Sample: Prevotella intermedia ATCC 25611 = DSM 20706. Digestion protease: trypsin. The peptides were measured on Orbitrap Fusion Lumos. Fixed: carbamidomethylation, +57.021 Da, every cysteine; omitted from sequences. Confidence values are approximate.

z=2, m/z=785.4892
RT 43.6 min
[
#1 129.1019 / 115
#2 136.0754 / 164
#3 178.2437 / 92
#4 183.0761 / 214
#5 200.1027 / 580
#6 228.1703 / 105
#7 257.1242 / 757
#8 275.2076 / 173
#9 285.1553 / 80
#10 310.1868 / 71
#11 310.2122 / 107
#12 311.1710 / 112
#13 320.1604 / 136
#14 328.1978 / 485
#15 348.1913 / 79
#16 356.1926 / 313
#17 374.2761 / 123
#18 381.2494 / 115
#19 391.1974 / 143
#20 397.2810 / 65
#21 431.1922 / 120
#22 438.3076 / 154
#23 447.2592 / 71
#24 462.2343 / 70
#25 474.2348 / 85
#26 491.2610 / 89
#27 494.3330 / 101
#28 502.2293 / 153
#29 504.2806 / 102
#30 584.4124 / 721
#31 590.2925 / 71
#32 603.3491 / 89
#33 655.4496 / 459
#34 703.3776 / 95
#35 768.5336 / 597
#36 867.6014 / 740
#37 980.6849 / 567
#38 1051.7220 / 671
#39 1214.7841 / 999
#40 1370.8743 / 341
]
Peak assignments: 1214.7841 y11 | 257.1242 b3 | 867.6014 y8 | 584.4124 y5 | 1051.7220 y10 | 768.5336 y7 | 200.1027 b2 | 980.6849 y9 | 328.1978 a4 | 655.4496 y6 | 1370.8743 y13 | 356.1926 b4 | 183.0761 b2-NH3 | 275.2076 y2 | 136.0754 imm. Y | 438.3076 int PIVK | 502.2293 b5-NH3 | 391.1974 int GVYA | 320.1604 int GVY | 374.2761 y3 | 381.2494 int VIAP | 129.1019 y1-H2O | 310.2122 int PIV | 228.1703 int VK | 703.3776 b7 | 285.1553 int QGV | 348.1913 int YAL | 590.2925 b6 | 447.2592 int VYAL | 397.2810 int ALVI
Shortlist: {"AQGVYALVIAPIVKK": "confident, 99%"}
Modified residues: none | Chemical formula: C75H128N18O18 | Theoretical neutral mass: 1568.9654 Da | Mass error: -1.0 ppm | Measured neutral mass: 1568.964 Da | Order not shown by the fragments: A1-Q2, P11-I12